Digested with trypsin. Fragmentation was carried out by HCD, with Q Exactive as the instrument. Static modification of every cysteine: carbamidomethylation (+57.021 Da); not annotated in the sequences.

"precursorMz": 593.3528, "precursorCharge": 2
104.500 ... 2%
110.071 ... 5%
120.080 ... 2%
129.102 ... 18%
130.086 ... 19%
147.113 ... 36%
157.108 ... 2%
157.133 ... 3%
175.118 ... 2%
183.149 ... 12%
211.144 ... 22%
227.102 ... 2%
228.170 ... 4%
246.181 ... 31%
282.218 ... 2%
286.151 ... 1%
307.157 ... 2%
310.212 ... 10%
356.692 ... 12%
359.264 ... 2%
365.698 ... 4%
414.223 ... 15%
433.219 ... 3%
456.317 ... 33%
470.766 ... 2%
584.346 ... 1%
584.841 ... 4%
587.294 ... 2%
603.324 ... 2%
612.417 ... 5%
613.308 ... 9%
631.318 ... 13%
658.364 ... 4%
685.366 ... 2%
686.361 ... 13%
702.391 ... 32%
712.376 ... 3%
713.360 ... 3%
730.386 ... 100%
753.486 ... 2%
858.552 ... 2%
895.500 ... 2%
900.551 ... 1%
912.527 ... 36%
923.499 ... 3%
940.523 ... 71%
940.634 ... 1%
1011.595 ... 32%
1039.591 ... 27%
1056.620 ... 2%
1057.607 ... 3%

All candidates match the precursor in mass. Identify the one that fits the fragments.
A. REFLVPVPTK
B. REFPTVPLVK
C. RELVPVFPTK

REFPTVPLVK, listed as B.

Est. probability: 99%
Fragment annotation:
b6 730.386
b8 940.523
y1 147.113
a8 912.527
y4 456.317
a6 702.391
a9 1011.595
y2 246.181
b9 1039.591
int PL 211.144
y1-NH3 130.086
y1-H2O 129.102
b7²⁺ 414.223
b5 631.318
b6-H2O²⁺ 356.692
int PL-CO 183.149
int VPL 310.212
b5-H2O 613.308
b6²⁺ 365.698
y2-H2O 228.170
parent-NH3²⁺ 584.841
b6-NH3 713.360
b8-NH3 923.499
b3 433.219
b6-H2O 712.376
y7 753.486
b5-H2O²⁺ 307.157
b8²⁺ 470.766
y3 359.264
a5 603.324
immonium F 120.080
b2 286.151
y8 900.551
parent-H2O²⁺ 584.346